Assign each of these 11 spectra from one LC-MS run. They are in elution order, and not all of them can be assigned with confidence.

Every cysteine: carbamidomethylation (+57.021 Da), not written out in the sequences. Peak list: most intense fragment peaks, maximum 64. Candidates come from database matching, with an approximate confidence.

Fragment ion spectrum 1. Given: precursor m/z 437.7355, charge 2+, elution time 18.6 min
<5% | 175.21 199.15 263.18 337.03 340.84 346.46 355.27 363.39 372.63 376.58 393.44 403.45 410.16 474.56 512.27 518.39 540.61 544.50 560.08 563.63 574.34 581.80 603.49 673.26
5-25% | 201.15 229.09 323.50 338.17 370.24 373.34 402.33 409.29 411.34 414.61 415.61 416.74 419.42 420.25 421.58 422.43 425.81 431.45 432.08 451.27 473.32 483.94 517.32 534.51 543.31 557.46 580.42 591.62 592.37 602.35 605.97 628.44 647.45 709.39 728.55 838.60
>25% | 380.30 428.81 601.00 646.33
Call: DLEDRVK (likely)
Fragment ions: {"a2": 201.15, "y6++": 380.30, "y3": 402.33, "y3 13C": 403.45, "parent-H2O++": 428.81, "b4": 473.32, "y4": 517.32, "y4 13C": 518.39, "y5": 646.33, "y5 13C": 647.45}

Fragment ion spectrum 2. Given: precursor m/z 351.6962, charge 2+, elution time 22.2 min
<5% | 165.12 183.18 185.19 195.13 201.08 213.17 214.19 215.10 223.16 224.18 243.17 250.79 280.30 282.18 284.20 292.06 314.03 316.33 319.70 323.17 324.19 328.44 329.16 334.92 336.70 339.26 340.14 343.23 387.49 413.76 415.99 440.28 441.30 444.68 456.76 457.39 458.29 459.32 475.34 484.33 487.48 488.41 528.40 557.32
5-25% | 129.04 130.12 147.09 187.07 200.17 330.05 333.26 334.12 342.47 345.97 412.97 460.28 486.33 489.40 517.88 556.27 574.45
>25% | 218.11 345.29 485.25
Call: unidentified

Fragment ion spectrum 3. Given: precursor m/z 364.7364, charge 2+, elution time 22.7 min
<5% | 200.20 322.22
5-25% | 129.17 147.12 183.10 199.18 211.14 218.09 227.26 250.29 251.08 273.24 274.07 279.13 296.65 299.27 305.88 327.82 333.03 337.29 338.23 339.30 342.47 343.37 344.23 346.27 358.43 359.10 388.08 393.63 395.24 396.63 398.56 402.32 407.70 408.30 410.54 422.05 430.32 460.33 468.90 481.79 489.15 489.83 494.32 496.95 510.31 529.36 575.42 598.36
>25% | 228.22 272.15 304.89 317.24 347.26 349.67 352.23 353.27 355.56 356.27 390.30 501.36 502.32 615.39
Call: LNAIVAK (probable)
Fragment ions: {"y1-H2O": 129.17, "y1": 147.12, "b2-NH3": 211.14, "y2": 218.09, "b2": 228.22, "b3 or y3-H2O": 299.27, "y3": 317.24, "parent-H2O++": 355.56, "b4-NH3": 395.24, "y4": 430.32, "b5-NH3": 494.32, "y5": 501.36, "y5 13C": 502.32, "y6-NH3": 598.36, "y6": 615.39}

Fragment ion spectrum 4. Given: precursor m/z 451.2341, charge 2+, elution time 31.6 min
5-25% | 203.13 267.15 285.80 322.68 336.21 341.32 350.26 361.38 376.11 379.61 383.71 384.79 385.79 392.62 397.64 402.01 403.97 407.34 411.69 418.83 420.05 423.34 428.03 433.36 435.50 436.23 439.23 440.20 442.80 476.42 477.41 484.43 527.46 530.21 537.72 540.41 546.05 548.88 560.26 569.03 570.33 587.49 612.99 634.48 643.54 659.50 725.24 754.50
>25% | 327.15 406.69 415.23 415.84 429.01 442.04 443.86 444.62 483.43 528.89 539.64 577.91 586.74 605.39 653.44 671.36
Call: unidentified

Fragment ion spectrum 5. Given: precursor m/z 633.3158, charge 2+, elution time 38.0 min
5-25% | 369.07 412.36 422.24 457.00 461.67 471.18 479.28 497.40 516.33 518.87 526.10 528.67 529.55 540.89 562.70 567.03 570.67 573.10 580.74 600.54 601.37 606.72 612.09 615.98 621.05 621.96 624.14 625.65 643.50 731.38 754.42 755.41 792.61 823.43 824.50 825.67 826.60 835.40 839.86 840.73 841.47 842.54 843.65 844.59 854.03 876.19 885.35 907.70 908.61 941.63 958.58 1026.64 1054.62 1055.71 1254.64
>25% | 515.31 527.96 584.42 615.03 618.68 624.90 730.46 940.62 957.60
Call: none found

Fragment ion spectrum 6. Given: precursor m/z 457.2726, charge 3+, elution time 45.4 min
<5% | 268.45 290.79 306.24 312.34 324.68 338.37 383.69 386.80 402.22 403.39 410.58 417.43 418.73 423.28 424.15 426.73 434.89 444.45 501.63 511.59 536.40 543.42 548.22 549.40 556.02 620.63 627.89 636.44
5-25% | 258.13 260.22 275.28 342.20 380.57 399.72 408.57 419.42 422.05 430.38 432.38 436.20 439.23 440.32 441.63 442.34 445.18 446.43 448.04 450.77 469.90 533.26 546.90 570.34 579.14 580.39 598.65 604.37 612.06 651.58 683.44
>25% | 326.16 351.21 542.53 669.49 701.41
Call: unassigned

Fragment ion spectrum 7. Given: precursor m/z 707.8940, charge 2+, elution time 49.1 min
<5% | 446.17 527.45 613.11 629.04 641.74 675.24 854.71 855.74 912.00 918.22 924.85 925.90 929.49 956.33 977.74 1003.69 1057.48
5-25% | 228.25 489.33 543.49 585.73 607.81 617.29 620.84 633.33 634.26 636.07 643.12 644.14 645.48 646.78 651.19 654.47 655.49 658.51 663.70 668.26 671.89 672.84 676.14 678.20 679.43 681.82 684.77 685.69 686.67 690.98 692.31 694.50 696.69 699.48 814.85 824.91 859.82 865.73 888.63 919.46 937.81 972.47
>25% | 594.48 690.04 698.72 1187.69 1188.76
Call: VKPSDTIEVEGIK (possible)
Fragment ions: {"b2": 228.25, "y4": 446.17, "y11++": 594.48, "y12++": 658.51, "parent-H2O++": 698.72, "y8": 888.63, "y11": 1187.69, "y11 13C": 1188.76}

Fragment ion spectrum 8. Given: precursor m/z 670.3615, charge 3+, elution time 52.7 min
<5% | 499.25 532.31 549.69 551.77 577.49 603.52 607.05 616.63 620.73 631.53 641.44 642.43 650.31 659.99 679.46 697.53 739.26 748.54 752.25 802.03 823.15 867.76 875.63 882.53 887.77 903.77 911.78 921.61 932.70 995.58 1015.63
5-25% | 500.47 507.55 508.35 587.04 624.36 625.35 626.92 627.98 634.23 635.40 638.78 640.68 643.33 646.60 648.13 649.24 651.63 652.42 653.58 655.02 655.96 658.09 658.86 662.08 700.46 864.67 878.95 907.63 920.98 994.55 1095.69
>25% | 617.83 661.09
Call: no confident match

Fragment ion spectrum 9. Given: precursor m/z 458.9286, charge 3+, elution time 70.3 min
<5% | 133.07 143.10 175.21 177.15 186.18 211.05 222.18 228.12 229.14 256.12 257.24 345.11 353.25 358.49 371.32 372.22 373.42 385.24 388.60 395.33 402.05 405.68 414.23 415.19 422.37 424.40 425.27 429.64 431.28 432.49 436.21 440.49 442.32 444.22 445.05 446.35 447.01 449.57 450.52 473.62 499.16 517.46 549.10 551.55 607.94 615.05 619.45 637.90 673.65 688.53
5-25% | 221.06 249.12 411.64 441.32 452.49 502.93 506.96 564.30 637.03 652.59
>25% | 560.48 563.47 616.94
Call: AAIDTLSTLTGRR (confident)
Fragment ions: {"y1": 175.21, "b3": 256.12, "y11+++": 411.64, "y8++": 452.49, "y9++": 502.93, "y10++": 560.48, "y11++": 616.94, "y12++": 652.59}

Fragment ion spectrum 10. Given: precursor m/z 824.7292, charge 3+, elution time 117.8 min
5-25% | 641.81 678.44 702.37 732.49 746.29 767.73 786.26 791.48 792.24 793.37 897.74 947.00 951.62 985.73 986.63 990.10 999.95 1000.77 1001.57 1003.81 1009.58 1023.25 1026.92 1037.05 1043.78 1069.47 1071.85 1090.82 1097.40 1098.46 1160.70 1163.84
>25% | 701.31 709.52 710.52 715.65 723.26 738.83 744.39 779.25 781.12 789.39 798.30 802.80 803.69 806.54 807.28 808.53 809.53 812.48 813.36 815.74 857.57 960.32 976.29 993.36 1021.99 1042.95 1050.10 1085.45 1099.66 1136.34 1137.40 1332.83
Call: TKETQSFEEMM[Oxidation]QELEQIVQK (possible) / TKETQSFEEM[Oxidation]MQELEQIVQK (unlikely)
Fragment ions for the leading candidate: {"y6": 744.39, "b13++": 808.53, "y7": 857.57, "b8": 951.62, "b16++": 993.36, "b17++": 1050.10, "b18++": 1099.66, "b19++": 1163.84}

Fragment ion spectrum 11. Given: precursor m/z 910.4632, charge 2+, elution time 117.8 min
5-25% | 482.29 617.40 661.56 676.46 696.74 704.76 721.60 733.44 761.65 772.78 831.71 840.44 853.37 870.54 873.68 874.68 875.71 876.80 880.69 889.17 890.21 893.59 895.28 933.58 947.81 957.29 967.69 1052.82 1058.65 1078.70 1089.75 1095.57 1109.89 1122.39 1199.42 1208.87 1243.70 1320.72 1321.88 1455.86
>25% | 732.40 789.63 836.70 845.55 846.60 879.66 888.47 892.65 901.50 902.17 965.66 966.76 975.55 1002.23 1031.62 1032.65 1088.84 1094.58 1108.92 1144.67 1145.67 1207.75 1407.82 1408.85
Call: unidentified

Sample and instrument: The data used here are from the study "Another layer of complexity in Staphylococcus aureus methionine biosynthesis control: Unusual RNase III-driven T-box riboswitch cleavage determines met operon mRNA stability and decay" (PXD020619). The sample was obtained from Staphylococcus aureus subsp. aureus str. Newman. Recorded for this sample: strain: Newman; material: cells; medium: chemically defined medium without methionine; treatment: methionine addition after methionine deprivation; dose: 10 mM methionine; time: 60 min after methionine addition; method: Orbitrap Elite, label-free. The protein sample was treated with trypsin for digestion. The fragmentation method was CID. Low-resolution MS/MS; allow 0.5 m/z on fragment masses.